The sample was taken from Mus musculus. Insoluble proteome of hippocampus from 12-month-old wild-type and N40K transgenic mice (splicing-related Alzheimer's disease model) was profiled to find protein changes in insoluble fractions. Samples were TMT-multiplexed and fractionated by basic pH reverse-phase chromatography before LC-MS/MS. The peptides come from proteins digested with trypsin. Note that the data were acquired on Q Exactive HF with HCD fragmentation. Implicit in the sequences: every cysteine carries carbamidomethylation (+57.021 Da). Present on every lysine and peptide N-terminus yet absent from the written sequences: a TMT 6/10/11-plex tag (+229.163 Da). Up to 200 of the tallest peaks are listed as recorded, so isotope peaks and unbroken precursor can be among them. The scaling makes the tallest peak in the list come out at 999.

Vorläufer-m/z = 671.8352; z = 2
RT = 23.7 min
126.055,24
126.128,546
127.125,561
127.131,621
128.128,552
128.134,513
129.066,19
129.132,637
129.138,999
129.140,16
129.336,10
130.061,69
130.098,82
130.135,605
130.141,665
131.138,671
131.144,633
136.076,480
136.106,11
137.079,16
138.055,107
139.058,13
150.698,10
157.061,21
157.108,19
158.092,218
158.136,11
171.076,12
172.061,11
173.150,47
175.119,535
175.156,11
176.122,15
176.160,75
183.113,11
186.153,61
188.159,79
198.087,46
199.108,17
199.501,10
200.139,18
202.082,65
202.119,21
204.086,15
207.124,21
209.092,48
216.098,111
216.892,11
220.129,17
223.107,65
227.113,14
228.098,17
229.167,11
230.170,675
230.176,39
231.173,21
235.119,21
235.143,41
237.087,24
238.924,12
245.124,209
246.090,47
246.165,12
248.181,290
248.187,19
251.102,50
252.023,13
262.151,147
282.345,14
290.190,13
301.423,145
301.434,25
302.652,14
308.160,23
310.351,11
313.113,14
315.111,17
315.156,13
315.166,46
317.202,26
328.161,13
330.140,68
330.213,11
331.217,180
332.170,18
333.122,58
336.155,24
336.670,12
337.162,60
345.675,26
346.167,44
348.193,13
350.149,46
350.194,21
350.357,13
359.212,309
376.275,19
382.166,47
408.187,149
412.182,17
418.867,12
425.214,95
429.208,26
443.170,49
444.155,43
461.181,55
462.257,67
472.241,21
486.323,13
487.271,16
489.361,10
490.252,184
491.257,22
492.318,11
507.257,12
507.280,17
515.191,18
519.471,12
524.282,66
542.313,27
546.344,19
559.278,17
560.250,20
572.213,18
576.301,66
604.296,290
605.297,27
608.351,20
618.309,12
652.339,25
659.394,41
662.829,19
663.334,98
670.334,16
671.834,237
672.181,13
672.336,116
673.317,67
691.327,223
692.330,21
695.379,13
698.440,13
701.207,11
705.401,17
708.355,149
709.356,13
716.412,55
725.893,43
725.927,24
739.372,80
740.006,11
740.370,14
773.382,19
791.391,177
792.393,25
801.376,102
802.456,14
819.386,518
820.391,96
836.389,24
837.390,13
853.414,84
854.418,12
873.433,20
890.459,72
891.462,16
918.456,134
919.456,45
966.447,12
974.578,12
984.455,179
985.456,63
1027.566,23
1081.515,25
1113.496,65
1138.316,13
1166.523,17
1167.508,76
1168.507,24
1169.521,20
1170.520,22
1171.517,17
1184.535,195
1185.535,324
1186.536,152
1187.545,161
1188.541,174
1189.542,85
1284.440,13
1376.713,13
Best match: EMNSQVYSR, 99%
Precursor error: +0.6 ppm | Share of listed intensity explained: 76% | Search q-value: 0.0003 | From protein: Probable phospholipid-transporting ATPase IIA (Atp9a, O70228) | Observed mass: 1341.656 Da
What each peak is:
126.128,reporter
127.125,reporter
127.131,reporter
128.128,reporter
128.134,reporter
129.132,reporter
129.138,reporter
129.140,reporter
130.135,reporter
130.141,reporter
131.138,reporter
131.144,reporter
136.076,Y immonium
137.079,Y immonium 13C
157.108,y1-H2O
158.092,y1-NH3
175.119,y1
176.122,y1 13C
198.087,int SQ-H2O
202.082,int NS
216.098,int SQ
223.107,int YS-CO
230.170,tag ion
231.173,tag ion 13C
245.124,y2-NH3
246.090,int MN
251.102,int YS
262.151,y2
315.111,int MNS-H2O
315.166,int SQV
330.140,int NSQ
331.217,a1
333.122,int MNS
359.212,b1
408.187,y3-NH3
425.214,y3
429.208,int NSQV
461.181,int MNSQ
462.257,a2
472.241,b2-H2O
490.252,b2
491.257,b2 13C
507.257,y4-NH3
524.282,y4
576.301,a3
604.296,b3
605.297,b3 13C
652.339,y5
662.829,parent-H2O^2
663.334,a4
671.834,parent^2
672.336,parent^2 13C
691.327,b4
692.330,b4 13C
739.372,y6
740.370,y6 13C
791.391,a5
792.393,a5 13C
801.376,b5-H2O
819.386,b5
820.391,b5 13C
836.389,y7-NH3
837.390,y7-NH3 13C
853.414,y7
854.418,y7 13C
890.459,a6
891.462,a6 13C
918.456,b6
919.456,b6 13C
966.447,y8-H2O
984.455,y8
985.456,y8 13C
1081.515,b7